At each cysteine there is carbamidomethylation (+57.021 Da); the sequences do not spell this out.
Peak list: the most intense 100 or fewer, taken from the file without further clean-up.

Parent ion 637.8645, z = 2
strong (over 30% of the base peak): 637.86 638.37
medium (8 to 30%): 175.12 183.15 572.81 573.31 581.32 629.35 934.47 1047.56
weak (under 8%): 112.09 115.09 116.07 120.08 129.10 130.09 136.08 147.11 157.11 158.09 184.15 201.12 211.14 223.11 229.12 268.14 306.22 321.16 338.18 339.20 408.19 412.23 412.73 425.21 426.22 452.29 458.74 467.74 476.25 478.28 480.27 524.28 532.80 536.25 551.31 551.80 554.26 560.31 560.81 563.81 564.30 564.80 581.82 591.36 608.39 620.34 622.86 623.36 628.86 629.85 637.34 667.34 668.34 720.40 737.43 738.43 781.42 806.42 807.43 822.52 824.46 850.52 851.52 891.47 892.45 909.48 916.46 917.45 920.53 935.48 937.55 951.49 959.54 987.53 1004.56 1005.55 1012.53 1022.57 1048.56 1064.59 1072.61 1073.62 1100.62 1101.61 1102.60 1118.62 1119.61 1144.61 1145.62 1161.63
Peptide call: IPLQRLESYR
Match confidence: high
Mods: none
Calculated mass: 1273.7143 Da
Error: +0.1 ppm
Matched intensity: 86%
Backbone bonds with an ion: 9 of 9
Residues the ladder does not order: none
Peak identities: 112.09 imm. R-NH3 | 136.08 imm. Y | 157.11 y1-H2O | 158.09 y1-NH3 | 175.12 y1 | 183.15 a2 | 184.15 a2 isotope | 211.14 b2 | 306.22 b3-H2O | 321.16 y2-NH3 | 338.18 y2 | 339.20 PLQ internal | 408.19 y3-NH3 | 412.23 y6++ | 425.21 y3 | 426.22 y3 isotope | 452.29 b4 | 467.74 y7-NH3++ | 476.25 y7++ | 524.28 y8-NH3++ | 532.80 y8++ | 536.25 y4-H2O | 554.26 y4 | 572.81 y9-NH3++ | 573.31 y9-NH3++ isotope | 581.32 y9++ | 581.82 y9++ isotope | 591.36 b5-NH3 | 608.39 b5 | 628.86 prec-H2O++ | 629.35 prec-NH3++ | 629.85 prec-NH3++ isotope | 637.86 prec++ | 638.37 prec++ isotope | 667.34 y5 | 668.34 y5 isotope | 737.43 PLQRLE internal | 806.42 y6-NH3 | 822.52 a7 | 850.52 b7 | 851.52 b7 isotope | 920.53 b8-NH3 | 934.47 y7-NH3 | 935.48 y7-NH3 isotope | 937.55 b8 | 1047.56 y8-NH3 | 1048.56 y8-NH3 isotope | 1064.59 y8 | 1072.61 a9 | 1073.62 a9 isotope | 1100.62 b9 | 1144.61 y9-NH3 | 1145.62 y9-NH3 isotope | 1161.63 y9

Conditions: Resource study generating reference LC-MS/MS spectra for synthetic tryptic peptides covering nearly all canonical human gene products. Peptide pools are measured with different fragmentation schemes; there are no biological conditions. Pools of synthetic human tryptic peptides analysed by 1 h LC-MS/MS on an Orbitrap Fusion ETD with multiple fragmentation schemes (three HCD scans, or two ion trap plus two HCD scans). Conditions of this sample: run type: standard. MS/MS fragmentation: HCD. Source: synthetic peptides.